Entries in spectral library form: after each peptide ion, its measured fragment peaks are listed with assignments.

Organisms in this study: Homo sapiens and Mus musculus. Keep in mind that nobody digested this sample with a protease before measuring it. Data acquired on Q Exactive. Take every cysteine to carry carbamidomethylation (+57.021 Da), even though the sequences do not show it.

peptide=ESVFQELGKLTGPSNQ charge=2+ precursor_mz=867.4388
m/z 101.070 (I=12) (imm. Q)
m/z 110.071 (I=36)
m/z 120.081 (I=77) (imm. F)
m/z 129.102 (I=29)
m/z 130.050 (I=11) (y1-NH3)
m/z 136.076 (I=17)
m/z 147.076 (I=26) (y1)
m/z 165.102 (I=9)
m/z 199.071 (I=29) (b2-H2O)
m/z 217.082 (I=19) (b2)
m/z 219.149 (I=19) (VF-CO internal)
m/z 244.092 (I=17) (y2-NH3)
m/z 247.144 (I=10) (VF internal)
m/z 258.108 (I=21) (QE internal)
m/z 261.119 (I=33) (y2)
m/z 276.134 (I=41) (FQ internal)
m/z 280.129 (I=9)
m/z 298.139 (I=68) (b3-H2O)
m/z 316.150 (I=37) (b3)
m/z 356.156 (I=12) (GPSN internal)
m/z 405.177 (I=26) (FQE internal)
m/z 428.174 (I=11) (y4-NH3)
m/z 435.225 (I=11) (a4)
m/z 445.204 (I=65) (y4)
m/z 463.218 (I=10) (b4)
m/z 485.199 (I=16) (y5-NH3)
m/z 502.225 (I=72) (y5)
m/z 573.265 (I=24) (b5-H2O)
m/z 591.275 (I=12) (b5)
m/z 603.272 (I=39) (y6)
m/z 651.808 (I=14)
m/z 702.307 (I=32) (b6-H2O)
m/z 716.356 (I=28) (y7)
m/z 720.316 (I=12) (b6)
m/z 755.404 (I=10)
m/z 833.396 (I=9) (b7)
m/z 844.449 (I=19) (y8)
m/z 884.450 (I=15) (y9-NH3)
m/z 901.472 (I=100) (y9)
m/z 997.529 (I=22) (y10-NH3)
m/z 1014.558 (I=66) (y10)
m/z 1113.589 (I=23) (b10-H2O)
m/z 1125.592 (I=13) (y11-H2O)
m/z 1126.580 (I=19) (y11-NH3)
m/z 1131.601 (I=34) (b10)
m/z 1143.603 (I=43) (y11)
m/z 1214.645 (I=15) (b11-H2O)
m/z 1232.647 (I=27) (b11)
m/z 1254.633 (I=33) (y12-NH3)
m/z 1256.596 (I=20)
m/z 1271.661 (I=31) (y12)
m/z 1274.605 (I=27)
m/z 1284.596 (I=20)
m/z 1289.665 (I=15) (b12)
m/z 1292.612 (I=13)
m/z 1320.607 (I=23)
m/z 1373.662 (I=9)
m/z 1387.688 (I=15)
m/z 1406.723 (I=14)
m/z 1416.695 (I=12)
m/z 1418.732 (I=24) (y13)
m/z 1433.702 (I=14)
m/z 1661.814 (I=9)
m/z 1714.847 (I=11)
P(correct): 99%